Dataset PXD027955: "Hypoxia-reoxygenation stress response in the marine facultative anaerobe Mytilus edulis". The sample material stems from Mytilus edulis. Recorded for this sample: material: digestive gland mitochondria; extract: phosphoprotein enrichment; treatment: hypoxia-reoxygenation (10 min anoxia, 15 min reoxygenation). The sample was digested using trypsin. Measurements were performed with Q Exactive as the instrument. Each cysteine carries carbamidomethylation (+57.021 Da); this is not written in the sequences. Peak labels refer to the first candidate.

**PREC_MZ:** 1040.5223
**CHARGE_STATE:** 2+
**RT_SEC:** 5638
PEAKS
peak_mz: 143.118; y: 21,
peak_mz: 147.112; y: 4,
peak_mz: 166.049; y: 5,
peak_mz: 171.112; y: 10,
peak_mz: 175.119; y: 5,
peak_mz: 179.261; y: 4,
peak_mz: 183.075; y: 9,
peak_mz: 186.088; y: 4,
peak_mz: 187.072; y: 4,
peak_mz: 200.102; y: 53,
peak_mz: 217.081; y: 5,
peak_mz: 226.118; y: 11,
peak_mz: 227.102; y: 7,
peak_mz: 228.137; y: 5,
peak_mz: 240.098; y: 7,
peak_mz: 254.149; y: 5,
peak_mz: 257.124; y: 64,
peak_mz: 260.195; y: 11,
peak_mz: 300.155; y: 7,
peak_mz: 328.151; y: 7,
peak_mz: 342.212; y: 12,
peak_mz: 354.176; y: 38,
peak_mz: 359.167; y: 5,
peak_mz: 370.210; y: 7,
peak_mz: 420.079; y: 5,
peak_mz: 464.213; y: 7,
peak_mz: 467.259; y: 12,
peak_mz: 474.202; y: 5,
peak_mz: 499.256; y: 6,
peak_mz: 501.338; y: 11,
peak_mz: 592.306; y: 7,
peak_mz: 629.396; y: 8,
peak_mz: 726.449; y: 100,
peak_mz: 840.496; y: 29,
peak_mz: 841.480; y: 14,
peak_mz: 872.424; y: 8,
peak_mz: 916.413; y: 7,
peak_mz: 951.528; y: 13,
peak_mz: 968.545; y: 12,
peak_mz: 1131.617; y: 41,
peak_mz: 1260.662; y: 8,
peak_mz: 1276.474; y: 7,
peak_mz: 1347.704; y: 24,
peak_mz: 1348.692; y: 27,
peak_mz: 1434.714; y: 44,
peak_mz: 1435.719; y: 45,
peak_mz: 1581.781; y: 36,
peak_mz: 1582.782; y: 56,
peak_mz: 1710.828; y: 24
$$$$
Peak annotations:
| m/z | ion |
|---|---|
| 147.11 | y1 +K |
| 260.20 | y2 +L |
| 501.34 | y4 +QI |
| 629.40 | y5 +Q |
| 726.45 | y6 +P |
| 840.50 | y7 +N |
| 968.55 | y8 +Q |
| 1131.62 | y9 +Y |
| 1260.66 | y10 +E |
| 1347.70 | y11 +S |
| 1434.71 | y12 +S |
| 1581.78 | y13 +F |
| 1710.83 | y14 +E |
| 200.10 | b2 +AQ |
| 257.12 | b3 +G |
| 370.21 | b4 +I |
| 499.26 | b5 +E |
| 951.53 | y8-NH3 |
| 183.08 | b2-NH3 |
| 240.10 | b3-NH3 |
| 342.21 | a4 |
| 143.12 | GI-CO internal |
| 171.11 | GI internal |
| 186.09 | QG internal |
| 217.08 | SE internal |
| 226.12 | PQ internal |
| 300.16 | GIE internal |
| 354.18 | PQQ internal |
| 467.26 | PQQI internal |
| 1435.72 | y12 M+1 |
| 1582.78 | y13 M+1 |
Possible sequences:
- AQGIEFSSEYQNPQQILK, almost certain, 99%
Modifications: none
Molecular formula: C92H142N24O31
Theoretical neutral mass: 2079.0273 Da
Intensity explained: 84%
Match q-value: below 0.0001
From protein: Wiskott-Aldrich syndrome protein family member (MEDL_65504, A0A8S3VA01)
Location: 187-204
Order taken from the database: A1-Q2, Q15-I16